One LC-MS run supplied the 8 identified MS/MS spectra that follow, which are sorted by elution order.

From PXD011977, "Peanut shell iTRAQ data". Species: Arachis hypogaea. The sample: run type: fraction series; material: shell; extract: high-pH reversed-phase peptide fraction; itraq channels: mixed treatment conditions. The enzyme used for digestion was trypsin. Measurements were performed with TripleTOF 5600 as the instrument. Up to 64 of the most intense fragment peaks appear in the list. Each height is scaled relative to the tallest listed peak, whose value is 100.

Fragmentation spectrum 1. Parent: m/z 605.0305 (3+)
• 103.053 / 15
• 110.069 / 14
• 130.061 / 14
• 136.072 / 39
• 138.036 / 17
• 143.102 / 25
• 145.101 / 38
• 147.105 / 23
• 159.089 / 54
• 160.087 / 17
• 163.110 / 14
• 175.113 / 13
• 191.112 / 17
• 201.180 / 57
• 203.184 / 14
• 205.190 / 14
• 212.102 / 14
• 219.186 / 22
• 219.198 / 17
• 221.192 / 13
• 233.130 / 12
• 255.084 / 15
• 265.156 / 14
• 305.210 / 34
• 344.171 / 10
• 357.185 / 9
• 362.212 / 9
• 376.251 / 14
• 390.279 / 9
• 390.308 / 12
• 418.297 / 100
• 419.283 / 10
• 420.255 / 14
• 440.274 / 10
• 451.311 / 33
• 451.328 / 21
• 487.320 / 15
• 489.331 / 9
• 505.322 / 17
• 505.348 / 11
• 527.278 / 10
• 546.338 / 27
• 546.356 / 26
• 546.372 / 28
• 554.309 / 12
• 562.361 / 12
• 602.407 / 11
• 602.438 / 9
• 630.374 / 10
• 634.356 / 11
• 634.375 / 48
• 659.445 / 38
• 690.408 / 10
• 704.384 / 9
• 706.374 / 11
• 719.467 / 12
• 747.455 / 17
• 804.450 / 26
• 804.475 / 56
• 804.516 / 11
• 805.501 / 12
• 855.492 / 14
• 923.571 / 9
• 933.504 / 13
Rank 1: (+304.21)-IQIWLFEQK(+304.21) - secure
Peaks accounted for:
451.311 → y1+ +K(+304.21)
855.492 → y4+ +FEQ
634.375 → y7++ +IWL
418.297 → b1+ +(+304.21)-I
546.356 → b2+ +Q
659.445 → b3+ +I
562.361 → y2-NH3+
690.408 → y3-H2O+
390.308 → a1+
159.089 → immonium W

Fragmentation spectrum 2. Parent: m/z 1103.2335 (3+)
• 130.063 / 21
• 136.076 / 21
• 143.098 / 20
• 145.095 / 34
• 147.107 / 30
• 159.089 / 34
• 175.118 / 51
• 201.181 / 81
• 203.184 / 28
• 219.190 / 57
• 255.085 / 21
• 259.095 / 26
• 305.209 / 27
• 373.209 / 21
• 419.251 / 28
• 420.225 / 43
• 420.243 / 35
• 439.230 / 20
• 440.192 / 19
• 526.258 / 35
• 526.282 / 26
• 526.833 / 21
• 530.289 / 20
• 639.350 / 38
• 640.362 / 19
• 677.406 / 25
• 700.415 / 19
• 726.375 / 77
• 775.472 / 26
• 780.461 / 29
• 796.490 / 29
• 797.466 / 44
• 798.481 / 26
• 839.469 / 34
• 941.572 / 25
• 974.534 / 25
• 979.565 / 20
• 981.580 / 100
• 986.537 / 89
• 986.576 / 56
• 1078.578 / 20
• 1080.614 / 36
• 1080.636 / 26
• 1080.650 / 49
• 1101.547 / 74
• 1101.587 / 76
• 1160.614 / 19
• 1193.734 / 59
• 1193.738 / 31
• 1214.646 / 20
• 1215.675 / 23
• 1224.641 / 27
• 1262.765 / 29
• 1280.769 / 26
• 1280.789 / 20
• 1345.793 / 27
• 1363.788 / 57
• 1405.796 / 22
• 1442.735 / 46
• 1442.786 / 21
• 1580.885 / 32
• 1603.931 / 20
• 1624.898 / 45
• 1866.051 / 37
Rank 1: (+304.21)-DK(+304.21)EVISTWGLQNNIDFLSLSYTR - secure
Peaks accounted for:
175.118 → y1+ +R
439.230 → y3+ +YT
526.258 → y4+ +S
639.350 → y5+ +L
726.375 → y6+ +S
839.469 → y7+ +L
986.537 → y8+ +F
1101.547 → y9+ +D
1214.646 → y10+ +I
1442.735 → y12+ +NN
420.243 → b1+ +(+304.21)-D
981.580 → b3+ +K(+304.21)E
1080.650 → b4+ +V
1193.734 → b5+ +I
1280.769 → b6+ +S
1624.898 → b9+ +TWG
1866.051 → b11+ +LQ
1262.765 → b6-H2O+
1363.788 → b7-H2O+
136.076 → immonium Y

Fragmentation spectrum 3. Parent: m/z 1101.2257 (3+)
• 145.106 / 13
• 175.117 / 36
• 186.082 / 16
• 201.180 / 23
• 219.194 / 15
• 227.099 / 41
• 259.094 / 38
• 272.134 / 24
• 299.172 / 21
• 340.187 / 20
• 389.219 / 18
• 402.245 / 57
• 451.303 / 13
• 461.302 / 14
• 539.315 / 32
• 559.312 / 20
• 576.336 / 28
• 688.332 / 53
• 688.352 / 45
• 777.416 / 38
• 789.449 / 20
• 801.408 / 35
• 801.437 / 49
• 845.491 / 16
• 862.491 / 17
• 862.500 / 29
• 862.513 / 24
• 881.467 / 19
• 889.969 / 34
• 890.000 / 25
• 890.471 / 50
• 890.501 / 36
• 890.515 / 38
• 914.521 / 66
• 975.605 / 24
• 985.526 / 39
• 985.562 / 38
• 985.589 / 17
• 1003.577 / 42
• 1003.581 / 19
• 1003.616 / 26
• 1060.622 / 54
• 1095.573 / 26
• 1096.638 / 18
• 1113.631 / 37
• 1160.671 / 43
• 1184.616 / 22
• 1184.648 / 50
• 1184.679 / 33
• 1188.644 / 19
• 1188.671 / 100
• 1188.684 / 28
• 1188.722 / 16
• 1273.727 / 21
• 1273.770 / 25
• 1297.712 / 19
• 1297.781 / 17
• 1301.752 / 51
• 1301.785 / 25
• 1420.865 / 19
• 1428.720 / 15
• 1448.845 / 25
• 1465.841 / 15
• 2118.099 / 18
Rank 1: (+304.21)-RDSNLIGQLFQSDPELAQAILGNDLNR - secure
Peaks accounted for:
175.117 → y1+ +R
402.245 → y3+ +LN
688.332 → y6+ +GND
801.408 → y7+ +L
914.521 → y8+ +I
985.526 → y9+ +A
1184.648 → y11+ +AQ
1297.712 → y12+ +L
576.336 → b2+ +(+304.21)-RD
777.416 → b4+ +SN
389.219 → b4++
890.501 → b5+ +L
1003.581 → b6+ +I
1060.622 → b7+ +G
1188.671 → b8+ +Q
1301.752 → b9+ +L
889.969 → b13++
2118.099 → b16+ +PEL
272.134 → y2-NH3+
559.312 → b2-NH3+
985.562 → b6-H2O+
881.467 → b13-NH3++
862.500 → a5+
1160.671 → a8+
1095.573 → p-NH3+++
299.172 → int(IGQ)
340.187 → int(PEL)
890.471 → b13++ isotope

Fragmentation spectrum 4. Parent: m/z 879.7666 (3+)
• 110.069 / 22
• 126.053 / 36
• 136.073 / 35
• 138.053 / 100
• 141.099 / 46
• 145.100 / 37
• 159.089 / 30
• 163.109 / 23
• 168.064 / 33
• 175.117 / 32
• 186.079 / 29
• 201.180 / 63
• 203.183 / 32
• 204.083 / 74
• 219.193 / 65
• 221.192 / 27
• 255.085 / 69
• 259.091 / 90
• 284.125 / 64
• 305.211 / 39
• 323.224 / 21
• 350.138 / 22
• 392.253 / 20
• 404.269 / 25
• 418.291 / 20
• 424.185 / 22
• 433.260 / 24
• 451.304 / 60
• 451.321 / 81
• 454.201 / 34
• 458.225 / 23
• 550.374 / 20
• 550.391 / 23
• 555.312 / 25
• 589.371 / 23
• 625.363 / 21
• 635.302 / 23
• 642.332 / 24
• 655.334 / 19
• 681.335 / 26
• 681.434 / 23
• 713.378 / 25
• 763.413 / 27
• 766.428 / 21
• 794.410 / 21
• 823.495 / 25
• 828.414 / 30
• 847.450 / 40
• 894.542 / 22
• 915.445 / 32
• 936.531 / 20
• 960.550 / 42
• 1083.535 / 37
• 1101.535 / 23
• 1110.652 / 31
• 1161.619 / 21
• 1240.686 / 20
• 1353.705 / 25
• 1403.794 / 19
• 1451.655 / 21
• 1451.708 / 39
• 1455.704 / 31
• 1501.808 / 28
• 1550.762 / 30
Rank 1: (+304.21)-SYSANSVSFFSDFAAAMVK(+304.21) - probable
Peaks accounted for:
451.321 → y1+ +K(+304.21)
550.391 → y2+ +V
681.434 → y3+ +M
823.495 → y5+ +AA
894.542 → y6+ +A
392.253 → b1+ +(+304.21)-S
555.312 → b2+ +Y
642.332 → b3+ +S
713.378 → b4+ +A
1083.535 → b8-NH3+
136.073 → immonium Y

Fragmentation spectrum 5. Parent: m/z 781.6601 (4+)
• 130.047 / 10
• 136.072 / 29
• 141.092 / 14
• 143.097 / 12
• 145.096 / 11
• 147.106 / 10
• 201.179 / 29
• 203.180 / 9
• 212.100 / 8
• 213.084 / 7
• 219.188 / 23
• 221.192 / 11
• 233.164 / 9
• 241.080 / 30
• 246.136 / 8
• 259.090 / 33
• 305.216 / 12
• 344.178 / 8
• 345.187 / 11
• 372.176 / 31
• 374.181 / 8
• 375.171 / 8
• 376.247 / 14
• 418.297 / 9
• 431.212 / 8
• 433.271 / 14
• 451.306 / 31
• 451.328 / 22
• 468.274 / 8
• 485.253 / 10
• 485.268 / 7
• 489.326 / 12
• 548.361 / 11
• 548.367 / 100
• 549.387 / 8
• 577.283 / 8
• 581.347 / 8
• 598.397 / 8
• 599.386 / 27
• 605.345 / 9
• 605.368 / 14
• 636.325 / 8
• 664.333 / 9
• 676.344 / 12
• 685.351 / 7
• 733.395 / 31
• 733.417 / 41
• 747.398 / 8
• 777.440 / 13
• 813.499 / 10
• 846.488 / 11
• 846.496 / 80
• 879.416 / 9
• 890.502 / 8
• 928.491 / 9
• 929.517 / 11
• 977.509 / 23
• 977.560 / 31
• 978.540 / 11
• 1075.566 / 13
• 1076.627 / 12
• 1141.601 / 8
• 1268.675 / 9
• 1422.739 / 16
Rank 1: (+304.21)-QTAQLMYQTALFESGFLLNDPK(+304.21) - probable
Peaks accounted for:
548.367 → y2+ +PK(+304.21)
777.440 → y4+ +ND
928.491 → y14++
433.271 → b1+ +(+304.21)-Q
605.345 → b3+ +TA
733.417 → b4+ +Q
846.496 → b5+ +L
1268.675 → b8+ +MYQ
1422.739 → b10-H2O+

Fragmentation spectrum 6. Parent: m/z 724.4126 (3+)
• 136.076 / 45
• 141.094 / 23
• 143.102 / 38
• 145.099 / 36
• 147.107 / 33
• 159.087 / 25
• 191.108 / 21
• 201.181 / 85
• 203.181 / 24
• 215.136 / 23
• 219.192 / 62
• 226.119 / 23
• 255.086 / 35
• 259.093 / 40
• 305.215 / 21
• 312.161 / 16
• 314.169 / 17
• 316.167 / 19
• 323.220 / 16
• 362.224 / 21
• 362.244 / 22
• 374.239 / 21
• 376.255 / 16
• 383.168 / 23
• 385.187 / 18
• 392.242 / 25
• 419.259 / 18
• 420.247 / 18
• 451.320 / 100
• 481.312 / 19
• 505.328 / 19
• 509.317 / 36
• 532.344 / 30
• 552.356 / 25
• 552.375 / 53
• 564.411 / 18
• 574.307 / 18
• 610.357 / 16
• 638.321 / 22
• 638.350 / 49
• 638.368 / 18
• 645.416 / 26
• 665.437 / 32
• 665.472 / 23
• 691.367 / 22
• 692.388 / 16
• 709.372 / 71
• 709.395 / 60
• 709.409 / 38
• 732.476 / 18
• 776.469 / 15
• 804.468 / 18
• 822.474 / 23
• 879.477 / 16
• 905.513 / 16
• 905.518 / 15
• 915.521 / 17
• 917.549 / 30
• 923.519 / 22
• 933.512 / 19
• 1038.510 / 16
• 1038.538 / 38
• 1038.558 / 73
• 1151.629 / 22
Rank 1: (+304.21)-GFEALTDIQNLLTK(+304.21) - secure
Peaks accounted for:
451.320 → y1+ +K(+304.21)
552.375 → y2+ +T
665.437 → y3+ +L
905.518 → y13++
638.350 → b3+ +(+304.21)-GFE
709.372 → b4+ +A
822.474 → b5+ +L
923.519 → b6+ +T
1038.538 → b7+ +D
1151.629 → b8+ +I
691.367 → b4-H2O+
804.468 → b5-H2O+
905.513 → b6-H2O+
481.312 → a2+
610.357 → a3+
305.215 → tag ion

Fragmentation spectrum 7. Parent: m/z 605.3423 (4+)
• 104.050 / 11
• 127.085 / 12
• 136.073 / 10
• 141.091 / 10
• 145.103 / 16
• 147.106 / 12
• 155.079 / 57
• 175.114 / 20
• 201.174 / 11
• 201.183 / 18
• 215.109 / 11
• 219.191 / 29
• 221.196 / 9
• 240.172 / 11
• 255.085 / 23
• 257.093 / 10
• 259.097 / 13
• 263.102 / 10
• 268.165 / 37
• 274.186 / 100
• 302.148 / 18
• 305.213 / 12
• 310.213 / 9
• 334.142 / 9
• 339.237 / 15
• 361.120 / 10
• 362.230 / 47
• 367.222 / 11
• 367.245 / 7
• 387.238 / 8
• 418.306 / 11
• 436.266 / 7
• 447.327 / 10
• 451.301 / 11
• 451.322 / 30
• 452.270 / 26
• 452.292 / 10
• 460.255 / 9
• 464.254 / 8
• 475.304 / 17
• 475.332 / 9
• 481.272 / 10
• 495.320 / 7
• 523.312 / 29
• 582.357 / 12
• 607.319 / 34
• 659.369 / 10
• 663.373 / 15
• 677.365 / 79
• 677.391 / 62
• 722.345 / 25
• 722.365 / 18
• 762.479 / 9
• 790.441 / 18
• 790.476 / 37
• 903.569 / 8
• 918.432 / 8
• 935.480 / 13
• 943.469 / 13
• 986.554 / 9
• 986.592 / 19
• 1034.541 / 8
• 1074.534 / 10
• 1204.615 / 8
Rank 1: (+304.21)-GISDIITIPGLVNVDFADVR - probable
Peaks accounted for:
274.186 → y2+ +VR
460.255 → y4+ +AD
607.319 → y5+ +F
722.345 → y6+ +D
1034.541 → y9+ +VNV
1204.615 → y11+ +GL
362.230 → b1+ +(+304.21)-G
677.365 → b4+ +ISD
790.476 → b5+ +I
918.432 → y8-NH3+
659.369 → b4-H2O+
986.592 → b7-H2O+
447.327 → a2+
268.165 → int(IPG)
481.272 → int(PGLVN)
305.213 → tag ion

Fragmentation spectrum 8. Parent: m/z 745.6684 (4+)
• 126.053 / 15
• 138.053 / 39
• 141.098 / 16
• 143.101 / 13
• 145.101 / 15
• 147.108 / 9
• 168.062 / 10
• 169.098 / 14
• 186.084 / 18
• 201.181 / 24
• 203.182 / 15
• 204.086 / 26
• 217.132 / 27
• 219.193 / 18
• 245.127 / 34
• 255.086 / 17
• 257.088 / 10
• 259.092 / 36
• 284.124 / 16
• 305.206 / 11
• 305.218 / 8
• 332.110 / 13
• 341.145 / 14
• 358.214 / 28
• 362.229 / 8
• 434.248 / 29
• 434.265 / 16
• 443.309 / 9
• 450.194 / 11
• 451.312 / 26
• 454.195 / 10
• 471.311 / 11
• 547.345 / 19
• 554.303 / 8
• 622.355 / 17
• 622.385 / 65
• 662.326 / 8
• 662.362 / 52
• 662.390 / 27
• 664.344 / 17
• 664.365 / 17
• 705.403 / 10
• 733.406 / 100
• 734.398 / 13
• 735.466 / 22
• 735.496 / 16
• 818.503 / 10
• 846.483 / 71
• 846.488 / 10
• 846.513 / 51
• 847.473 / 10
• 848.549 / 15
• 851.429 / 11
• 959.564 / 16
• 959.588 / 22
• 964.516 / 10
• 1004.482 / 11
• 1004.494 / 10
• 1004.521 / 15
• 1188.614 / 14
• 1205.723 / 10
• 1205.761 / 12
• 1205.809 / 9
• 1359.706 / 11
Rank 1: (+304.21)-ELDALLSDESLANVPFLILGNK(+304.21) - secure
Peaks accounted for:
451.312 → y1+ +K(+304.21)
622.385 → y3+ +GN
735.466 → y4+ +L
848.549 → y5+ +I
1205.761 → y8+ +PFL
434.248 → b1+ +(+304.21)-E
547.345 → b2+ +L
662.362 → b3+ +D
733.406 → b4+ +A
846.488 → b5+ +L
959.564 → b6+ +L
1359.706 → b10-H2O+
705.403 → a4+
332.110 → int(SDE)
358.214 → int(PFL)